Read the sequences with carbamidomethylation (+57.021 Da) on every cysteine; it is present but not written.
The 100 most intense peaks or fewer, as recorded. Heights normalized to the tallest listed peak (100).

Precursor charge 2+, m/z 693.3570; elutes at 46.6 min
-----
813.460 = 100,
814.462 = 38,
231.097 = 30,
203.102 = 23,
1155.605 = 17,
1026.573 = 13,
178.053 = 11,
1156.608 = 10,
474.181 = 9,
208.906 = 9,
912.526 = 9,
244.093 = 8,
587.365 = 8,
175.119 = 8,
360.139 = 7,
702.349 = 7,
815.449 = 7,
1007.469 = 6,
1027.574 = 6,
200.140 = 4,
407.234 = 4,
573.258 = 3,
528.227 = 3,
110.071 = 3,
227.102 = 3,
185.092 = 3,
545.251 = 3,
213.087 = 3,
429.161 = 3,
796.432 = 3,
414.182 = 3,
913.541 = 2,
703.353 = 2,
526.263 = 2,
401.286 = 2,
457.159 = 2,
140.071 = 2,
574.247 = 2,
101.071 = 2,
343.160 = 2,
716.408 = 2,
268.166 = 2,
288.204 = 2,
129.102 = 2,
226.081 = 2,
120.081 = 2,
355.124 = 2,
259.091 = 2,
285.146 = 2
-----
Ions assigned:
175.119 → y1 +R
288.204 → y2 +I
401.286 → y3 +L
587.365 → y4 +W
716.408 → y5 +E
813.460 → y6 +P
407.234 → y6^2
912.526 → y7 +V
1026.573 → y8 +N
1155.605 → y9 +E
231.097 → b2 +TE
360.139 → b3 +E
474.181 → b4 +N
796.432 → y6-17
213.087 → b2-18
457.159 → b4-17
203.102 → a2
226.081 → int EN-18
227.102 → int PE
244.093 → int EN
259.091 → int EE
343.160 → int ENV
526.263 → int PEWL
814.462 → y6 isotope
1027.574 → y8 isotope
1156.608 → y9 isotope
Candidates:
- TEENVPEWLIR (prob. 99%)
Mods: none | Precursor error: +0.6 ppm | Matched intensity: 78% | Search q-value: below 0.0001

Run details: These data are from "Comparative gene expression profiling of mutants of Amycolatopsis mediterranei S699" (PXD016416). Sample source (organism): Amycolatopsis mediterranei S699. Sample conditions: material: cells. Proteolysis: trypsin. For these measurements the instrument was Q Exactive.